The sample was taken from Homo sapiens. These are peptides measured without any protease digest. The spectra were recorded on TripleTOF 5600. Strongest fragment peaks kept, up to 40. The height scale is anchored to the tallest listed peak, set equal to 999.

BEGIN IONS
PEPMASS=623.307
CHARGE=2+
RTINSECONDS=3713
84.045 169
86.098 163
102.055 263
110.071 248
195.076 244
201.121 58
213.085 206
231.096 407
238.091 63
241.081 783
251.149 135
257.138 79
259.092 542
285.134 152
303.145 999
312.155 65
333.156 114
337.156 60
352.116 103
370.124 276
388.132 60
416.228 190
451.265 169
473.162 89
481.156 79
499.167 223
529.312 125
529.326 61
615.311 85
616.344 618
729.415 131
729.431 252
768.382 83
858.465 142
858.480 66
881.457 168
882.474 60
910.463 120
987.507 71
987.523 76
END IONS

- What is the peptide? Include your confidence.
  EEEEISLIHF (prob. 0.99)

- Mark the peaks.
  303.145 y2+, 416.228 y3+, 529.312 y4+, 616.344 y5+, 729.431 y6+, 858.465 y7+, 987.507 y8+, 259.092 b2+, 388.132 b3+, 285.134 y2-H2O+, 241.081 b2-H2O+, 370.124 b3-H2O+, 499.167 b4-H2O+, 102.055 a1+, 231.096 a2+, 201.121 internal IS, 251.149 internal IH, 451.265 internal SLIH, 84.045 imm. E-H2O, 86.098 imm. L/I, 110.071 imm. H

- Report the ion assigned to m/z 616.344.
  m/z 616.344 is due to y5+, that is, the last 5 residues (SLIHF), charge 1+.